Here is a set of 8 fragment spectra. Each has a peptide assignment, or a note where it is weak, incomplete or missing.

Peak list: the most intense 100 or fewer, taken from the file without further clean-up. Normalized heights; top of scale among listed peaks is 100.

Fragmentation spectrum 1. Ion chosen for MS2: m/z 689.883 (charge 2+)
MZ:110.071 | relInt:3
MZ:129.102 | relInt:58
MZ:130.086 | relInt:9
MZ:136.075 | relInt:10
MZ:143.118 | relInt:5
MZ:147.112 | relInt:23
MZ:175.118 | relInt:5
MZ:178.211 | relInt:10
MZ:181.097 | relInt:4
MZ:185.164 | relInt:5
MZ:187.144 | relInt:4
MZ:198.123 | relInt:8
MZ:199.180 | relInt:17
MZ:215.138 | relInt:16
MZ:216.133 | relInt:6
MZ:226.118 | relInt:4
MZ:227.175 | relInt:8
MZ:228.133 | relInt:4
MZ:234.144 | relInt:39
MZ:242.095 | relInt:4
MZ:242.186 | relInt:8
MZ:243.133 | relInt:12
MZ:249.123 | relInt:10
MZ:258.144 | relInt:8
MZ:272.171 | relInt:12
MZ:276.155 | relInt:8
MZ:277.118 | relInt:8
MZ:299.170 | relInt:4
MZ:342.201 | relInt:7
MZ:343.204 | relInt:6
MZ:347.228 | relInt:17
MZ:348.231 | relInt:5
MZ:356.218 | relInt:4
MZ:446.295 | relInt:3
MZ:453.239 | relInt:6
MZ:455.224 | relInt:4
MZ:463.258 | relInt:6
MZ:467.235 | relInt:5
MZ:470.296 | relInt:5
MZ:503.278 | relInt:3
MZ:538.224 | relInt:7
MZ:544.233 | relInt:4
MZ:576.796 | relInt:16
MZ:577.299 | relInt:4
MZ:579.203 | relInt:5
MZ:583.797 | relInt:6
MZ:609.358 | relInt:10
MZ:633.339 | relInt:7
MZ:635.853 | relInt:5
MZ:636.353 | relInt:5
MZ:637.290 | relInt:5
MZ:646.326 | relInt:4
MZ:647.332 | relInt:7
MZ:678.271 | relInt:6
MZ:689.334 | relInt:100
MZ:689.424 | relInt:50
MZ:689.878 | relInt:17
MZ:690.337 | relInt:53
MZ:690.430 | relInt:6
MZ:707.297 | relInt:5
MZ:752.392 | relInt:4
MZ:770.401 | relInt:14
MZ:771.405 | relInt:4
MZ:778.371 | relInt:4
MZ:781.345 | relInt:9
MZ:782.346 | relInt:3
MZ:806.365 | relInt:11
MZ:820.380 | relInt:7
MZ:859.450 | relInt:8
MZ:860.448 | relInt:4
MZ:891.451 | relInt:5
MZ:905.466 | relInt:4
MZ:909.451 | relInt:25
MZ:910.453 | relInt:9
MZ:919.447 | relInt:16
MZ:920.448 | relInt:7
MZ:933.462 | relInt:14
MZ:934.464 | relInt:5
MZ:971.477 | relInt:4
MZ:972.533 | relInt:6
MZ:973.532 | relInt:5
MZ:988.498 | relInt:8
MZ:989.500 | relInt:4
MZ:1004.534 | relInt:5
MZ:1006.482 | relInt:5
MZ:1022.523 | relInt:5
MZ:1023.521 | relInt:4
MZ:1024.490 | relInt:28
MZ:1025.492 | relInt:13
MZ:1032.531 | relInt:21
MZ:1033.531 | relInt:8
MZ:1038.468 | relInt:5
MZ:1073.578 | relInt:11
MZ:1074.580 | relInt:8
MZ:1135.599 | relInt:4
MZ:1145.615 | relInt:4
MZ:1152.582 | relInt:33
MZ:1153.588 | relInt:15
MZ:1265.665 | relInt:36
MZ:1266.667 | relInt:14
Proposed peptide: no confident match
Neutral mass: 1377.751 Da

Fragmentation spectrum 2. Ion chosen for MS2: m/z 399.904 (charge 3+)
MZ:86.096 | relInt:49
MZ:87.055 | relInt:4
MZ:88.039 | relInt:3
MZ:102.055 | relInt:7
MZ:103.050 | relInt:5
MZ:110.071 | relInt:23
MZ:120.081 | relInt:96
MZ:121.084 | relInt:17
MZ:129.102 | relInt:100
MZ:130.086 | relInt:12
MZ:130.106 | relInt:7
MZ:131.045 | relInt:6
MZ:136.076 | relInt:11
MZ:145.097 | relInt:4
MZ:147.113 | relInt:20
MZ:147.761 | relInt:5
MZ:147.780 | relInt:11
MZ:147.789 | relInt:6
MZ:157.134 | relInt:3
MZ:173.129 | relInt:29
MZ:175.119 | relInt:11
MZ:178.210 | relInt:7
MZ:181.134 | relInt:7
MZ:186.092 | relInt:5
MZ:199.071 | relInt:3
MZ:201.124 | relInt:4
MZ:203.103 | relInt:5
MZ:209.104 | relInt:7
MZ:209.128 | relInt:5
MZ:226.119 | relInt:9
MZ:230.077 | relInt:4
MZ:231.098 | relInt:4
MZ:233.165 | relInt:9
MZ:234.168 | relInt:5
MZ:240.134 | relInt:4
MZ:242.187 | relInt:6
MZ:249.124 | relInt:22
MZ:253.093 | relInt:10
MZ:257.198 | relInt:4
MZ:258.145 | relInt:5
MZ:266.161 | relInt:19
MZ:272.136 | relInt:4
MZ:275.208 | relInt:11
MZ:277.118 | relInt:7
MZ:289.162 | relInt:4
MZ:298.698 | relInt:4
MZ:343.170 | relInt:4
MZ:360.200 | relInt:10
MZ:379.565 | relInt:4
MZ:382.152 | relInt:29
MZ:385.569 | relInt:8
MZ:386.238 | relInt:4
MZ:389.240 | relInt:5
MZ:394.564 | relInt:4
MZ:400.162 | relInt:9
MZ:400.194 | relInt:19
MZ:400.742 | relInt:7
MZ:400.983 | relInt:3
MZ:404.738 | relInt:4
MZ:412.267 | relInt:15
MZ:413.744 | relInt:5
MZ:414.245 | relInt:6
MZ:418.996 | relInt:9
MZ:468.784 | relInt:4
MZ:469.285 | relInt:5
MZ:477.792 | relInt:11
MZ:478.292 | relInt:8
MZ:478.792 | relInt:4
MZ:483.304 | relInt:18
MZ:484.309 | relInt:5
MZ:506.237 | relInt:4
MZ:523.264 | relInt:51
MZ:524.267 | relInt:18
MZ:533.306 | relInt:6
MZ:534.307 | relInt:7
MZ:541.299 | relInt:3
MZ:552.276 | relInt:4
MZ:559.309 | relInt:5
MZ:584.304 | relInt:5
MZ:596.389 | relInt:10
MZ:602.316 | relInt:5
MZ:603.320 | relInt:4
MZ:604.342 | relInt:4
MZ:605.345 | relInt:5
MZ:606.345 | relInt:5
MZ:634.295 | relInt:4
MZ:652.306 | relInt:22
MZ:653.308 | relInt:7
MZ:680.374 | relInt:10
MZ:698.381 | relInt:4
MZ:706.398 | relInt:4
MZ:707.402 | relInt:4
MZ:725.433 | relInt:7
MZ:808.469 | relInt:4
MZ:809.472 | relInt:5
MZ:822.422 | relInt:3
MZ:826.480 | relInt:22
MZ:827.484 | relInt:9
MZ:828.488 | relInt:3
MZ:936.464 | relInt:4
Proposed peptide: (+42.01)-SLKTELAHKK as its M+1 isotope
Confidence: 0.90
Share of listed intensity explained: 36% | Neutral mass: 1196.690 Da (M+1 peak) | Order taken from the database: S1-L2
Marked peaks:
  86.096 immonium L/I
  102.055 a(1)+
  110.071 immonium H
  129.102 y(1)-H2O+
  130.086 y(1)-NH3+
  130.106 y(1)-H2O+ M+1
  147.113 y(1)+
  257.198 y(2)-H2O+
  275.208 y(2)+
  298.698 y(5)++
  404.738 y(7)-H2O++
  412.267 y(3)+
  413.744 y(7)++
  414.245 y(7)++ M+1
  468.784 y(8)-H2O++
  469.285 y(8)-H2O++ M+1
  477.792 y(8)++
  478.292 y(8)++ M+1
  478.792 y(8)++ M+2
  483.304 y(4)+
  484.309 y(4)+ M+1
  596.389 y(5)+
  725.433 y(6)+
  808.469 y(7)-H2O+
  809.472 y(7)-H2O+ M+1
  826.480 y(7)+
  827.484 y(7)+ M+1
  828.488 y(7)+ M+2

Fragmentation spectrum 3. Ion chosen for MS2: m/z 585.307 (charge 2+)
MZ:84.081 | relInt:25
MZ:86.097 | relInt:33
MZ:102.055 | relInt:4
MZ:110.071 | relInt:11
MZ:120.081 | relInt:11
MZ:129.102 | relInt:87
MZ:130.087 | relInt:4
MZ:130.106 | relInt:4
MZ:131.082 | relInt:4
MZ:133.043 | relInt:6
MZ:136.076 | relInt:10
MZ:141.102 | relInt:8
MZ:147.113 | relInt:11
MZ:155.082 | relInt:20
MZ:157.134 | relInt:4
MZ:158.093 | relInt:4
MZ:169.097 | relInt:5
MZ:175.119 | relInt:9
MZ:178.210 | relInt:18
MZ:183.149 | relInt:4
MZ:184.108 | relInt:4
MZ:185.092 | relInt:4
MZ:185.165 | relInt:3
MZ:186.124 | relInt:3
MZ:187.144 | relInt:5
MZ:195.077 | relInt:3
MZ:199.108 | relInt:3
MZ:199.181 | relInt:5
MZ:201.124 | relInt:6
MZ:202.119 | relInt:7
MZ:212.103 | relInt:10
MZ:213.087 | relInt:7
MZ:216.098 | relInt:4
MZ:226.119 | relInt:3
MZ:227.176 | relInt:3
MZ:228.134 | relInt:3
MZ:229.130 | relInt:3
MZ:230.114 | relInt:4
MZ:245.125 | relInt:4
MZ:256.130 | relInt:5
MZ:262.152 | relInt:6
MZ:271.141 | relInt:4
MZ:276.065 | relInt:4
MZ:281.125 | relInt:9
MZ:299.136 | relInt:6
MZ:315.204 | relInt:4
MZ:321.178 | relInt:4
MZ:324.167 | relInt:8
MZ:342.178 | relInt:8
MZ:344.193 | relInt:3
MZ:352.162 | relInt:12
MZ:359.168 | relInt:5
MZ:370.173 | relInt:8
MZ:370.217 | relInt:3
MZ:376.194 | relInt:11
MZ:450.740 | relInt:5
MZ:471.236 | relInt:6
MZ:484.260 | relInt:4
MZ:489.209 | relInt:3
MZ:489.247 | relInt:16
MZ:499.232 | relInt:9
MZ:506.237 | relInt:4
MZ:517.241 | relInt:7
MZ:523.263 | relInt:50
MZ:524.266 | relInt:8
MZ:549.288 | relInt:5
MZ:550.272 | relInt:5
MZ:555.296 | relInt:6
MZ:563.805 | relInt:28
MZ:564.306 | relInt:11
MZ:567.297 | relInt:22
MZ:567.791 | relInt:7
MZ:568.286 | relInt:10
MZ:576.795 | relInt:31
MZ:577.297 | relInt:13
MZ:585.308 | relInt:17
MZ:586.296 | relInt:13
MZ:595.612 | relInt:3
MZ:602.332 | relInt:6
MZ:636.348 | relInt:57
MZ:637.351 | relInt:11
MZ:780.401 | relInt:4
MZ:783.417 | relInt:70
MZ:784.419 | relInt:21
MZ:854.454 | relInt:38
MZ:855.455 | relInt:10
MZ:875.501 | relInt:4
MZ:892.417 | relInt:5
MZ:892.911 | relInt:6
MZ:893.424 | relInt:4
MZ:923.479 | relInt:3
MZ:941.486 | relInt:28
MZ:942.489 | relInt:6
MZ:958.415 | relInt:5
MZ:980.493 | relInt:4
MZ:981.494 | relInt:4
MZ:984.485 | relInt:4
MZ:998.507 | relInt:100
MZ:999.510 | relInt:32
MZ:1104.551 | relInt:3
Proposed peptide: not identified
Neutral mass: 1168.599 Da

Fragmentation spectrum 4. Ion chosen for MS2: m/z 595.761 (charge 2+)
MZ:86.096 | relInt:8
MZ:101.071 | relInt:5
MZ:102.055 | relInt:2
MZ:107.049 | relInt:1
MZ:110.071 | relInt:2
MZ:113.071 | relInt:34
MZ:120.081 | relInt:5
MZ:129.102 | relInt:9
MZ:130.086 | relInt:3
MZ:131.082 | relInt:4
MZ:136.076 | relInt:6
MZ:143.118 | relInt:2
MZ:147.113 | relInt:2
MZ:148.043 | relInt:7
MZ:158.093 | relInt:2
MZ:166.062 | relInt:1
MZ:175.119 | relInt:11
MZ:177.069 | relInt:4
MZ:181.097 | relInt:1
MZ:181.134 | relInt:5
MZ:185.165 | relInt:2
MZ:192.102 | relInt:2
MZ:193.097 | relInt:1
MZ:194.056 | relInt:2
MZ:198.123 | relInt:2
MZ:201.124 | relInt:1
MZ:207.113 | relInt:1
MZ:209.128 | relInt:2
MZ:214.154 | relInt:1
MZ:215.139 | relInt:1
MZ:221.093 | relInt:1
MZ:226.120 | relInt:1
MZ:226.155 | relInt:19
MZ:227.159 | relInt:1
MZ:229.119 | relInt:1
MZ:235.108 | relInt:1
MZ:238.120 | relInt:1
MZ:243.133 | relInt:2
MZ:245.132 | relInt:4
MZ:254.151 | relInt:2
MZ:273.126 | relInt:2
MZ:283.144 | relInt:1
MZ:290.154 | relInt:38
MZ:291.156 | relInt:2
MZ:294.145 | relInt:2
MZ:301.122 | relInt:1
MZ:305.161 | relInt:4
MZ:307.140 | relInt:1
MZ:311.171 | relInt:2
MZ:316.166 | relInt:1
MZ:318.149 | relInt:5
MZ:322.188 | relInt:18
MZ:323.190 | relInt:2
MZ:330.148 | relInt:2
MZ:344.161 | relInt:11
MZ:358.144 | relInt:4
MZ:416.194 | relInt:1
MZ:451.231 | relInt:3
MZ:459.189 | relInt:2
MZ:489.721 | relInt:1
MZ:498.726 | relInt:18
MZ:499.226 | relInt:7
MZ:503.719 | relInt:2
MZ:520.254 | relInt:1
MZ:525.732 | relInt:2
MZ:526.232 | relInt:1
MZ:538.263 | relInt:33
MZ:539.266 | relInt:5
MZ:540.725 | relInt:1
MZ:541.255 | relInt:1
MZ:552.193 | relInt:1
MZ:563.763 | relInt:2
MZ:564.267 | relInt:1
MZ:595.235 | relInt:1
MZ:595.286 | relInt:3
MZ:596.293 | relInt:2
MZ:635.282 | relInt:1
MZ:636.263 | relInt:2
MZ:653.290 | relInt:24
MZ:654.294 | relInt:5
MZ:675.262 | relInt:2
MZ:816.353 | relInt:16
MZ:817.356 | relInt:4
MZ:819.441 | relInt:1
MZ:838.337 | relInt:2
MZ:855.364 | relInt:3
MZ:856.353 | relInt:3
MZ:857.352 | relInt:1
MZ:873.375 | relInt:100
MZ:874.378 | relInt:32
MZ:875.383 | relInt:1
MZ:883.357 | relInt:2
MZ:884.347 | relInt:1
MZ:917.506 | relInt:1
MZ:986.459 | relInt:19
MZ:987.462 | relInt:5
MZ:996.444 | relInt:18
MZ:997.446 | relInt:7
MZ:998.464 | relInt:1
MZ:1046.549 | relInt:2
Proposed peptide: unassigned
Neutral mass: 1189.507 Da

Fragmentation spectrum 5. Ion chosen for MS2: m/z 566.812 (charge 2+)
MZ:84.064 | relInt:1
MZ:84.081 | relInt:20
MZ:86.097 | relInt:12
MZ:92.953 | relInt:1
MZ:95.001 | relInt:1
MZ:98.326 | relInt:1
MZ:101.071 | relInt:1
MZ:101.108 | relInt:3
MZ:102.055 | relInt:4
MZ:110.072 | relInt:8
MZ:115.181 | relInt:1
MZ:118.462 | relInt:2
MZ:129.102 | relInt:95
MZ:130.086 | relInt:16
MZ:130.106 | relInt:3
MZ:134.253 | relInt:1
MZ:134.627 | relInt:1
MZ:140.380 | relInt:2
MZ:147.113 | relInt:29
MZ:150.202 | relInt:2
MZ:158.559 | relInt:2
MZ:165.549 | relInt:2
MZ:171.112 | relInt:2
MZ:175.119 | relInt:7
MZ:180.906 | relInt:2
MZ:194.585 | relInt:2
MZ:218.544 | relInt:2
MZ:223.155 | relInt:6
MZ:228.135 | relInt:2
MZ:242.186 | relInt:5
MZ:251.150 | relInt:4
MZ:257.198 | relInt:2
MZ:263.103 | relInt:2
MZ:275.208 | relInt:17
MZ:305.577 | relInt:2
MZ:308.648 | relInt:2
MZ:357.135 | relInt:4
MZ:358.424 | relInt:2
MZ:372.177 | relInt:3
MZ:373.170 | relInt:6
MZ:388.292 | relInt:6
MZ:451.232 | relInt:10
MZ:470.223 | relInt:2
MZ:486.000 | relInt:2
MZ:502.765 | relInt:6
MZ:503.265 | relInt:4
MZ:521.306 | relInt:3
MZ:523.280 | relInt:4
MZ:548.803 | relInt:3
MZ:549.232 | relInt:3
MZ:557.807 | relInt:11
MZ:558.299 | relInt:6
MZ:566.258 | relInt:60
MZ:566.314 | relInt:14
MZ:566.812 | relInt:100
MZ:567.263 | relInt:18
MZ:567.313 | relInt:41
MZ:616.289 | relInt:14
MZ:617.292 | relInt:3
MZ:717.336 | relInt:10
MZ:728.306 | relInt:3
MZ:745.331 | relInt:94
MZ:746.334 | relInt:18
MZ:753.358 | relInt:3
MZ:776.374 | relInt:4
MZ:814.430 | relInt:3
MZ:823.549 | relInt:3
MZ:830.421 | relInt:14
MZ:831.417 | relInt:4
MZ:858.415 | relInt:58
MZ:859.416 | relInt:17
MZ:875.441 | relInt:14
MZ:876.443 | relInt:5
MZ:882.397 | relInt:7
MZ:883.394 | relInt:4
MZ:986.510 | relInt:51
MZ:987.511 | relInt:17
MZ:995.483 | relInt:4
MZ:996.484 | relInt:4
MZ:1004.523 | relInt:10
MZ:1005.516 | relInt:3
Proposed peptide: unassigned
Neutral mass: 1131.609 Da

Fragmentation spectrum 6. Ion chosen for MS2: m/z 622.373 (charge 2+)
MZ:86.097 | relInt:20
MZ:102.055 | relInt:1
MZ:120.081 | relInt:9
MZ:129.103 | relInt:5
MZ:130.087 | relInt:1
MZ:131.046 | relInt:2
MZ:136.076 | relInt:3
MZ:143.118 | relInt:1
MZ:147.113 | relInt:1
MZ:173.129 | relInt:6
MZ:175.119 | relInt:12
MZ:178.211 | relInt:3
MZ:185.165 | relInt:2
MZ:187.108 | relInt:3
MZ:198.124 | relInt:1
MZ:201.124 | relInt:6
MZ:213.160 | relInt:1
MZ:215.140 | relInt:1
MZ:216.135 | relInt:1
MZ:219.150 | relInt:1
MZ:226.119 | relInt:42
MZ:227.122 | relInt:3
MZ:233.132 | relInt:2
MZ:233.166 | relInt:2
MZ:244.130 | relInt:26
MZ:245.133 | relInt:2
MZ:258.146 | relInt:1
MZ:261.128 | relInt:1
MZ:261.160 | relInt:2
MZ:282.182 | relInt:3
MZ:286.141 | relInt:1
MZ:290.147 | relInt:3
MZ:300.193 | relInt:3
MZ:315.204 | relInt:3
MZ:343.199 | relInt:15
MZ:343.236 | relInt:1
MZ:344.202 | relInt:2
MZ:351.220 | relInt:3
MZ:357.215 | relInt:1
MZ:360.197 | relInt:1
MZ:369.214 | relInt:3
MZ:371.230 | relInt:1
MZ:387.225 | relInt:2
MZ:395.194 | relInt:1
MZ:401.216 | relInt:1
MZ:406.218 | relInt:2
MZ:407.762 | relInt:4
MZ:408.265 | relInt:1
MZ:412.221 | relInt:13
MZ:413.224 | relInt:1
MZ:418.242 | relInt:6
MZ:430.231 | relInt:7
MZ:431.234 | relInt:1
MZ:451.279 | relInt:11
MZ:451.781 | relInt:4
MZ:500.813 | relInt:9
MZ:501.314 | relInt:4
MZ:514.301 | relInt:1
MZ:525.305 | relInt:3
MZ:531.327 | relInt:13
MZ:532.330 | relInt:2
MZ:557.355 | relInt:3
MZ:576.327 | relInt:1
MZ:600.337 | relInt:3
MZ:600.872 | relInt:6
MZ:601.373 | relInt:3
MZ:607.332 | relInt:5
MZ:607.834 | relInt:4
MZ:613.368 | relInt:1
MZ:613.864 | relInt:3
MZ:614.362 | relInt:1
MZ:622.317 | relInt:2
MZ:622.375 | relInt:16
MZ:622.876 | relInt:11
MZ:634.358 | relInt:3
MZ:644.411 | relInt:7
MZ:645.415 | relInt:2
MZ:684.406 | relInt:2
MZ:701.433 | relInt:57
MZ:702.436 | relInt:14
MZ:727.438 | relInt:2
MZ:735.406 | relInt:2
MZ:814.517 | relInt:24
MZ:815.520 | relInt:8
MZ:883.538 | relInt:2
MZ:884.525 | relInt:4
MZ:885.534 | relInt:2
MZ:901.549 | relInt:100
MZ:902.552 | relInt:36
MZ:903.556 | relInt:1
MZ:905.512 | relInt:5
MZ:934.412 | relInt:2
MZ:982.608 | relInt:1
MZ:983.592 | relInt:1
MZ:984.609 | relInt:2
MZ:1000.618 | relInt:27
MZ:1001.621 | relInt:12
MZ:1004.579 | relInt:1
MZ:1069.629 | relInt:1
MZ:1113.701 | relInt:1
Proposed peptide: (+42.01)-SLVSLGILKDR as its M+1 isotope
Confidence: 0.90
Share of listed intensity explained: 70% | Neutral mass: 1242.731 Da (M+1 peak) | Order taken from the database: none
Marked peaks:
  86.097 immonium L/I
  102.055 a(1)+
  173.129 int. SL-CO
  175.119 y(1)+
  185.165 int. LV-CO
  187.108 int. VS
  201.124 int. SL
  213.160 int. LV
  215.140 a(2)+
  216.135 int. KD-CO
  244.130 int. KD
  245.133 int. KD M+1
  258.146 int. SLG
  282.182 int. LVS-H2O
  290.147 y(2)+
  300.193 int. LVS
  351.220 y(6)++
  357.215 int. LKD
  371.230 int. SLGI
  401.216 y(3)-NH3+
  407.762 y(7)++
  408.265 y(7)++ M+1
  418.242 y(3)+
  451.279 y(8)++
  451.781 y(8)++ M+1
  500.813 y(9)++
  501.314 y(9)++ M+1
  514.301 y(4)-NH3+
  531.327 y(4)+
  532.330 y(4)+ M+1
  557.355 y(10)++
  613.368 parent-NH3++
  613.864 parent-NH3++ M+1
  614.362 parent-NH3++ M+2
  644.411 y(5)+
  645.415 y(5)+ M+1
  684.406 y(6)-NH3+
  701.433 y(6)+
  702.436 y(6)+ M+1
  814.517 y(7)+
  815.520 y(7)+ M+1
  883.538 y(8)-H2O+
  884.525 y(8)-NH3+
  885.534 y(8)-NH3+ M+1
  901.549 y(8)+
  902.552 y(8)+ M+1
  903.556 y(8)+ M+2
  982.608 y(9)-H2O+
  983.592 y(9)-NH3+
  984.609 y(9)-NH3+ M+1
  1000.618 y(9)+
  1001.621 y(9)+ M+1
  1113.701 y(10)+

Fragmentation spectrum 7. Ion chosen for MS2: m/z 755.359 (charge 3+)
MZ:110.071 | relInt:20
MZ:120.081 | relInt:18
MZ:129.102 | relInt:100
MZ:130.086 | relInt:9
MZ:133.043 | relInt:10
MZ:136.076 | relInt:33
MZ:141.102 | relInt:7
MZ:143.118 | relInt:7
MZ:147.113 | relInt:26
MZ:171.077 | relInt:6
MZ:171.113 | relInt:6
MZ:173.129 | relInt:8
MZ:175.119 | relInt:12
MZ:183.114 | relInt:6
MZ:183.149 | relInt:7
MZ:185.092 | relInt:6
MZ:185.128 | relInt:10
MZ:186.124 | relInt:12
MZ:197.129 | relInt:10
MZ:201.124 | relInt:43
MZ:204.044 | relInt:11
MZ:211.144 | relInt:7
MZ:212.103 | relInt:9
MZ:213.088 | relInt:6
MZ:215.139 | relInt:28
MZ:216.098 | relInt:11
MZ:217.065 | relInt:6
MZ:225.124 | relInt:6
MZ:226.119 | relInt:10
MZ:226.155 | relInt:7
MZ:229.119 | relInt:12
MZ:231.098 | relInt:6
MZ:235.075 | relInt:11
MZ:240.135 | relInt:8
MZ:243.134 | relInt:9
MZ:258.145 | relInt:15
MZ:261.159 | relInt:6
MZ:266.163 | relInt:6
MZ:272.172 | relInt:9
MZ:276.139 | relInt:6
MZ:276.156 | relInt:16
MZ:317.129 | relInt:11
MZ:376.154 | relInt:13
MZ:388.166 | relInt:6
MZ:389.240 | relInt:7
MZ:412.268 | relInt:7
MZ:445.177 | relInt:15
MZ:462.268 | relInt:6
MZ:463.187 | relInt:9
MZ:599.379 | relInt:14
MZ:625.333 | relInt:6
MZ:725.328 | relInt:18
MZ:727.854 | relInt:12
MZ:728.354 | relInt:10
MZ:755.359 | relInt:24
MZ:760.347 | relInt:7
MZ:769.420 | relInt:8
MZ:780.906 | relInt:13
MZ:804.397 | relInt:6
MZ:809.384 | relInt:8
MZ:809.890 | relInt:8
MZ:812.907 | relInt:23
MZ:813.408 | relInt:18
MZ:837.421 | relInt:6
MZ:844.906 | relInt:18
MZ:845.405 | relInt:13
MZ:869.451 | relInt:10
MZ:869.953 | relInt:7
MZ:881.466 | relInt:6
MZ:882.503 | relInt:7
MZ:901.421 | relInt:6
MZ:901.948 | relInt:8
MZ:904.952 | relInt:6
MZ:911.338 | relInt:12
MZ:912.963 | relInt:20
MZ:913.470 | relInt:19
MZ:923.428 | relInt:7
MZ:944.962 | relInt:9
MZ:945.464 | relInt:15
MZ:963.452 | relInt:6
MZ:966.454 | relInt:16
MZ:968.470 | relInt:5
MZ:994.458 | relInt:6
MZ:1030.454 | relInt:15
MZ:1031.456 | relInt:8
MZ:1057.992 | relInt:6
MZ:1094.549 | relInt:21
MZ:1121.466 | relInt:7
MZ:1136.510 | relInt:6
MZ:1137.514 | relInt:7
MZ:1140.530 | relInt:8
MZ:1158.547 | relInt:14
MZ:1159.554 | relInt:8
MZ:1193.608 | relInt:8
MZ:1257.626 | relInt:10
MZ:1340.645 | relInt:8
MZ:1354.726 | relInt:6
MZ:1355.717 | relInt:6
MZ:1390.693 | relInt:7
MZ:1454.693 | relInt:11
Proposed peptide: DLM(+15.99)SIAVNM(+15.99)VKEEM(+15.99)YSTVR
Confidence: 0.99
Share of listed intensity explained: 39% | Neutral mass: 2263.055 Da | Order taken from the database: D1-L2, V7-M9, E12-M14, S16-V18
Marked peaks:
  136.076 immonium Y
  175.119 y(1)+
  201.124 a(2)+
  229.119 b(2)+
  376.154 b(3)+
  445.177 b(4)-H2O+
  462.268 y(4)+
  463.187 b(4)+
  625.333 y(5)+
  755.359 parent+++
  809.384 y(13)++
  809.890 y(13)++ M+1
  812.907 y(14)-CH4SO++
  813.408 y(14)-CH4SO++ M+1
  837.421 y(7)-CH4SO+
  844.906 y(14)++
  845.405 y(14)++ M+1
  912.963 y(16)-CH4SO++
  913.470 y(16)-CH4SO++ M+1
  944.962 y(16)++
  945.464 y(16)++ M+1
  966.454 y(8)-CH4SO+
  1030.454 y(8)+
  1031.456 y(8)+ M+1
  1094.549 y(9)-CH4SO+
  1140.530 y(9)-H2O+
  1158.547 y(9)+
  1159.554 y(9)+ M+1
  1193.608 y(10)-CH4SO+
  1257.626 y(10)+
  1340.645 y(11)-CH4SO+
  1454.693 y(12)-CH4SO+

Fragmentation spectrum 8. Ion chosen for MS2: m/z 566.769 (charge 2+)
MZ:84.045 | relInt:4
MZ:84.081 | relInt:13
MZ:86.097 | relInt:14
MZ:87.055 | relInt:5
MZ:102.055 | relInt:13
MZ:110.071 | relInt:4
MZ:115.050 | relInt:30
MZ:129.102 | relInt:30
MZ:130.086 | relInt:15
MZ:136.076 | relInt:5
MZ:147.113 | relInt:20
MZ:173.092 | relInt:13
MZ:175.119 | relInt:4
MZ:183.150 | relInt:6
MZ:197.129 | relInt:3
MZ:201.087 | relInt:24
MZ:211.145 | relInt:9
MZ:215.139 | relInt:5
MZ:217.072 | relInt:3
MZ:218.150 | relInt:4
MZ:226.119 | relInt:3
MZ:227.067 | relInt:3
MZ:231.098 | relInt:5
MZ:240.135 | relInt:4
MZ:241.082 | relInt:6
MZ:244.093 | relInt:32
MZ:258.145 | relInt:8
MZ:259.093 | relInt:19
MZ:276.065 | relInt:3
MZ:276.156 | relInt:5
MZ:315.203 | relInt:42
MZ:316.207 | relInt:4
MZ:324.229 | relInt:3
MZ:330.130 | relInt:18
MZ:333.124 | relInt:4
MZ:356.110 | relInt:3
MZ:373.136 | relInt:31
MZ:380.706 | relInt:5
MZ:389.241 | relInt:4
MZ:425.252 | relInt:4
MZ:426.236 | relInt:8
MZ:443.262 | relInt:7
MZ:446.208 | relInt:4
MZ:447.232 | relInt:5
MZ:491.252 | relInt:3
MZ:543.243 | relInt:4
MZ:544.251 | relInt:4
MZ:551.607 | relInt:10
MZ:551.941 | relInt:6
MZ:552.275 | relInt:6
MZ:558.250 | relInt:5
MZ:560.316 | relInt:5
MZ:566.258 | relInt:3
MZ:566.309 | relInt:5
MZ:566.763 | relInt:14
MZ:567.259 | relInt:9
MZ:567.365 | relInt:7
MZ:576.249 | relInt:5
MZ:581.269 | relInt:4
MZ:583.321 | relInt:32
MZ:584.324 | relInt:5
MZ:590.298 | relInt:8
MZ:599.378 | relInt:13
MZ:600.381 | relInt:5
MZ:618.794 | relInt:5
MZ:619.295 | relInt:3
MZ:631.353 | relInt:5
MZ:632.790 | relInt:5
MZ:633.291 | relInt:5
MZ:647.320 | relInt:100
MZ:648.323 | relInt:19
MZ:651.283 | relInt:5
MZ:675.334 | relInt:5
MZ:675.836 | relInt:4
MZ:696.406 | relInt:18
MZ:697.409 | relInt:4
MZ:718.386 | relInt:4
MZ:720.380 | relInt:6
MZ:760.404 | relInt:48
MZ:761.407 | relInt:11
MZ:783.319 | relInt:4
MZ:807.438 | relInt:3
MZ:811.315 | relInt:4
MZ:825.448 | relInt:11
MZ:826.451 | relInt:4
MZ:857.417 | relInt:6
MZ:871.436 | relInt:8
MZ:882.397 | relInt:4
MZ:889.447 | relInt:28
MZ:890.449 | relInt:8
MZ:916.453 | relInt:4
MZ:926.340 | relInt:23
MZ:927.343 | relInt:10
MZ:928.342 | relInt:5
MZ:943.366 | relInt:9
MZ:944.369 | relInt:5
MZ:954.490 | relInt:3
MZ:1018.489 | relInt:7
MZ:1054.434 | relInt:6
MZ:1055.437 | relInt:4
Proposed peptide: (+42.01)-AEELGM(+15.99)QPAK as its M+1 isotope
Confidence: 0.99
Share of listed intensity explained: 50% | Neutral mass: 1131.523 Da (M+1 peak) | Order taken from the database: none
Marked peaks:
  84.045 immonium E-H2O
  84.081 immonium K-NH3
  86.097 immonium L/I
  102.055 immonium E
  129.102 y(1)-H2O+
  130.086 y(1)-NH3+
  147.113 y(1)+
  218.150 y(2)+
  315.203 y(3)+
  316.207 y(3)+ M+1
  333.124 int. GM(+15.99)Q
  380.706 y(7)++
  425.252 y(4)-H2O+
  426.236 y(4)-NH3+
  443.262 y(4)+
  446.208 int. LGM(+15.99)Q
  583.321 y(6)-CH4SO+
  584.324 y(6)-CH4SO+ M+1
  590.298 y(5)+
  647.320 y(6)+
  648.323 y(6)+ M+1
  696.406 y(7)-CH4SO+
  697.409 y(7)-CH4SO+ M+1
  760.404 y(7)+
  761.407 y(7)+ M+1
  825.448 y(8)-CH4SO+
  826.451 y(8)-CH4SO+ M+1
  871.436 y(8)-H2O+
  889.447 y(8)+
  890.449 y(8)+ M+1
  954.490 y(9)-CH4SO+
  1018.489 y(9)+

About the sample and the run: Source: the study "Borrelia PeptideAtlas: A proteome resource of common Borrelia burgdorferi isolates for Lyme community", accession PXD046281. This sample is of Borreliella burgdorferi origin.